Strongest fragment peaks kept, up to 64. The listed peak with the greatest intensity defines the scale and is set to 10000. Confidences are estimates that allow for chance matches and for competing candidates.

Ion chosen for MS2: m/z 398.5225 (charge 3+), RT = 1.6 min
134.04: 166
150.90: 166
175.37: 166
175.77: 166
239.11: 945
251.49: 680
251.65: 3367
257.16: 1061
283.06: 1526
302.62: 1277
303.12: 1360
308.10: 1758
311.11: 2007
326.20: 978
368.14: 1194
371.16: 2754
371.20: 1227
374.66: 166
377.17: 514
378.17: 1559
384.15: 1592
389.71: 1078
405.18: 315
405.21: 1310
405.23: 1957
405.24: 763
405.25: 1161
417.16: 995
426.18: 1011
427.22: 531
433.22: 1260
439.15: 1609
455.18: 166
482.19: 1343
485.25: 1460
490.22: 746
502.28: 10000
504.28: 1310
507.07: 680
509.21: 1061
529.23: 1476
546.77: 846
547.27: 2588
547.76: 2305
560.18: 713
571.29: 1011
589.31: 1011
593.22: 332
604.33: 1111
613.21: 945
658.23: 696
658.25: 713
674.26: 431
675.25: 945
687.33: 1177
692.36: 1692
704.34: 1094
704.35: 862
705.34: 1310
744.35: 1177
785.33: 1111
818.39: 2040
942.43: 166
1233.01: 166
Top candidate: THHNDSPMVR
P(correct): 99%
Calculated mass: 1192.5407 Da
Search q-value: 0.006
Order taken from the database: T1-H2, M8-R10
Fragment annotation:
ion	m/z
b2	239.11
y4^2	251.65
y2-NH3	257.16
b5^2	303.12
y3	405.23
y4-NH3	485.25
b4	490.22
y4	502.28
y5-H2O	571.29
y5	589.31
b6-H2O	674.26
b6-NH3	675.25
y6	704.34
y7	818.39

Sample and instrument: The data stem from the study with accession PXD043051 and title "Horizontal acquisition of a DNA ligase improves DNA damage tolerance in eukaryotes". The sample comes from Adineta vaga. Sample details: material: whole animal soluble protein extract. Proteins were cut into peptides with trypsin. Instrument: timsTOF Pro.